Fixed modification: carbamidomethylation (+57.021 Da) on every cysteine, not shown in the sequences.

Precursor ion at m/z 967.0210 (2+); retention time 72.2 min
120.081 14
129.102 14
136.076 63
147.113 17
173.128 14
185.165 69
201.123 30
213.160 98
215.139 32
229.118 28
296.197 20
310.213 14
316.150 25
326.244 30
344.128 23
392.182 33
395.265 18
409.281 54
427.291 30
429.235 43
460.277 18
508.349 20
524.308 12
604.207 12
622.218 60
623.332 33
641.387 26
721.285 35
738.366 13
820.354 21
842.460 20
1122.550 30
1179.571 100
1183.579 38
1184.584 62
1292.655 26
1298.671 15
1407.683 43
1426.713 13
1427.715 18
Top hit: VILTVDIGGVPMDYDVVK
Probability: 99%
Modifications: none
Elemental formula: C88H145N19O27S
Theoretical neutral mass: 1932.0278 Da
Mass error: -0.2 ppm
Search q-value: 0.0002
Stretches of unproven order: V1-I2, G9-M12, D13-Y14, D15-V17
Assignments:
1179.57: y11
213.16: b2
185.17: a2
136.08: imm Y
622.22: int(PMDYD)
409.28: b4-H2O
1407.68: y13
429.24: int(LTVD)
721.29: int(PMDYDV)
215.14: int(LT)
201.12: int(TV)
427.29: b4
326.24: b3
1122.55: y10
229.12: int(DI)
641.39: b6
1292.66: y12
316.15: int(TVD)
344.13: int(PMD)
508.35: b5-H2O
460.28: y4
147.11: y1
129.10: y1-H2O
173.13: int(TV-CO)
738.37: y6

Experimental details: The proteins underwent trypsin digestion. Tandem mass spectra were obtained on Orbitrap Exploris 480 by means of HCD fragmentation.